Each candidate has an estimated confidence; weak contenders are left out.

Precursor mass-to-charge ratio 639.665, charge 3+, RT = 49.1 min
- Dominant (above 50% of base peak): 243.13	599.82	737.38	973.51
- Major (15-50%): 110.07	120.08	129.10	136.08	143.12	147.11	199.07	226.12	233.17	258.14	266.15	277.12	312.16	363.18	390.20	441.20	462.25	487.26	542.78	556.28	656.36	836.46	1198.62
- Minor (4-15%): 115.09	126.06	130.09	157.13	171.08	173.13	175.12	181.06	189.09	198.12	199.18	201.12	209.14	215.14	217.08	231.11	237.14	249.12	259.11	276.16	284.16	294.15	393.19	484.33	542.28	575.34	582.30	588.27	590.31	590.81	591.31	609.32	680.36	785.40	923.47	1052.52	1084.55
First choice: ESLEFIPQHVGAFSVEK
Confidence in the match: 99%
PTMs: none; Molecular formula: C88H133N21O27; Monoisotopic mass: 1915.9680 Da; Intensity explained: 79%; Bonds covered: 11 of 16; Source protein: Alsin (ALS2, Q96Q42); Taxon: Homo sapiens; Measured neutral mass: 1915.973 Da
Fragment ions:
110.07: imm. H
120.08: imm. F
129.10: y1-H2O
130.09: y1-NH3
147.11: y1
173.13: SL-CO internal
189.09: a2
198.12: PQ-CO internal
199.07: b2-H2O
201.12: SL internal
209.14: HV-CO internal
215.14: LE-CO internal
217.08: b2
226.12: PQ internal
237.14: HV internal
243.13: LE internal
249.12: EF-CO internal
258.14: y2-H2O
259.11: EF-H2O internal
276.16: y2
277.12: EF internal
312.16: b3-H2O
363.18: PQH internal
390.20: LEF internal
441.20: b4-H2O
462.25: y4
487.26: y9²⁺
542.28: y10-H2O²⁺
542.78: y10-NH3²⁺
582.30: b10-NH3²⁺
588.27: b5-H2O
590.31: PQHVGA internal
590.81: b10²⁺
591.31: y5-H2O
599.82: y11²⁺
609.32: y5
656.36: y12²⁺
680.36: y6
737.38: y7
785.40: y14-H2O²⁺
836.46: y8
973.51: y9
1084.55: y10-NH3
1198.62: y11

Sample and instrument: Sample origin: Homo sapiens. Fragment ions were generated by HCD.